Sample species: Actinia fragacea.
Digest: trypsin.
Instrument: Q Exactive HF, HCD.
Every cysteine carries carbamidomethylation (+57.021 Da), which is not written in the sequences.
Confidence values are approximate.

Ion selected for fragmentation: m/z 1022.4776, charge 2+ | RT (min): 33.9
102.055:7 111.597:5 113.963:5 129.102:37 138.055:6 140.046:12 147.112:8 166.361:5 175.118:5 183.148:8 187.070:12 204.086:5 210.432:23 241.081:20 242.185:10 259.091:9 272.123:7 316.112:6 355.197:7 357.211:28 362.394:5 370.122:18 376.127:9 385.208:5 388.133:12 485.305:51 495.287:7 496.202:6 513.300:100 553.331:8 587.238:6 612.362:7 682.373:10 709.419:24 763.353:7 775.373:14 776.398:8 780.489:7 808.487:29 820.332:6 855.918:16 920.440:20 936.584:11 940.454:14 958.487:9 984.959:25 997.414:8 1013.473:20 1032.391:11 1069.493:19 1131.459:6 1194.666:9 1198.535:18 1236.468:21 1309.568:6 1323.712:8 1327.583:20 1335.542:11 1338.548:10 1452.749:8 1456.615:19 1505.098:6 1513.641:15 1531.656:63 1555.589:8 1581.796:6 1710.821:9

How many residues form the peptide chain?
18 residues in total.

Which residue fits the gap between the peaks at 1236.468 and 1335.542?
Gap: 99.074 | Match: valine (V) | Residue mass: 99.068

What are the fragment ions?
* 102.055 = immonium E
* 187.070 = y2-H2O+
* 241.081 = int. EE-H2O
* 242.185 = b2+
* 259.091 = int. EE
* 272.123 = int. DGV
* 316.112 = y3-H2O+
* 357.211 = b3+
* 370.122 = int. EEE-H2O
* 385.208 = int. LDGV
* 388.133 = int. EEE
* 485.305 = a5+
* 495.287 = b5-H2O+
* 513.300 = b5+
* 553.331 = int. PVVKE
* 682.373 = int. PVVKEE
* 709.419 = b7+
* 780.489 = a8+
* 808.487 = b8+
* 855.918 = b15++
* 920.440 = b16++
* 936.584 = b9+
* 984.959 = b17++
* 1013.473 = precursor-H2O++
* 1194.666 = b11+
* 1236.468 = y10+
* 1323.712 = b12+
* 1335.542 = y11+
* 1452.749 = b13+
* 1513.641 = y13-H2O+
* 1531.656 = y13+
* 1581.796 = b14+
* 1710.821 = b15+

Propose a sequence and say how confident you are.
KLDGVPVVKEEEEEEEEG
Confidence: 99%

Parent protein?
Dynein axonemal light chain 1 (LOC116297538, A0A6P8I1M7, Actinia tenebrosa), residues 175 to 192.